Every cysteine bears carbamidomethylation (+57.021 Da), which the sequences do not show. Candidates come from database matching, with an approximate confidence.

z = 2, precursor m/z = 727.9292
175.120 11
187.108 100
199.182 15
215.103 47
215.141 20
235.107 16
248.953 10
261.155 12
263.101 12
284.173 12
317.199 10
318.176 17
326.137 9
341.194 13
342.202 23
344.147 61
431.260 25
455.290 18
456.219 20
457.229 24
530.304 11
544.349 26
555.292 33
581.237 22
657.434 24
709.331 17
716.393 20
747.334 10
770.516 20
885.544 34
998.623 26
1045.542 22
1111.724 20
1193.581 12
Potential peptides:
  DVELLDLIILGNK	99%
PTMs: none; Elemental formula: C66H115N15O21; Calculated mass: 1453.8392 Da; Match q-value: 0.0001; Measured neutral mass: 1453.844 Da; Stretches of unproven order: D1-V2, N12-K13
Labelled peaks: 261.155 [y2]; 318.176 [y3]; 431.260 [y4]; 544.349 [y5]; 657.434 [y6]; 770.516 [y7]; 885.544 [y8]; 998.623 [y9]; 1111.724 [y10]; 215.103 [b2]; 344.147 [b3]; 457.229 [b4]; 326.137 [b3-H2O]; 187.108 [a2]; 342.202 [int(VEL)]; 455.290 [int(VELL)]

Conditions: The sample: organism: Plasmodium falciparum; strain: NF54; extract: streptavidin pull-down of biotinylated proteins; method: nanoLC-MS/MS Orbitrap Exploris 480 DDA positive mode. Protease used: trypsin. Fragmented using HCD.